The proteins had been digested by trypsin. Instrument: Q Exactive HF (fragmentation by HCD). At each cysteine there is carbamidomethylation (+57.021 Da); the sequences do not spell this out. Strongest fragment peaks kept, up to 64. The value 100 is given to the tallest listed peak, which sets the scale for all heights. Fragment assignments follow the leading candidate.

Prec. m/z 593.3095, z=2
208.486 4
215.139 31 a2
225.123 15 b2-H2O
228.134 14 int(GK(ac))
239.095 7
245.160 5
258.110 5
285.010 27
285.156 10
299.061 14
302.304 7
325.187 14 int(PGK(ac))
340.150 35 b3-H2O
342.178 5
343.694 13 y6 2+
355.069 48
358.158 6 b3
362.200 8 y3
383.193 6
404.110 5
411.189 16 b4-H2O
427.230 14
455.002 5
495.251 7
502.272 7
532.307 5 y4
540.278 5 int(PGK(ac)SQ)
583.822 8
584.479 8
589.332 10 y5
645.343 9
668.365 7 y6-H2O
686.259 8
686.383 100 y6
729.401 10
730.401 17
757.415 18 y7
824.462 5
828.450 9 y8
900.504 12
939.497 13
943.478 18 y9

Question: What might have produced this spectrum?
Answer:
- ELDAAPGK(ac)SQK | 0.98

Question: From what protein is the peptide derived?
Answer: Protein SDA1 homolog (SDAD1, Q9NVU7), residues 567 to 577.

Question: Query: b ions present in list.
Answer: b3.

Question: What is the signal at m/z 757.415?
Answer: The m/z 757.415 peak is y7, meaning the last 7 residues (APGKSQK), charge 1+.

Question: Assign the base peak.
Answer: That peak, m/z 686.383, is y6: the last 6 residues (PGKSQK), charge 1+.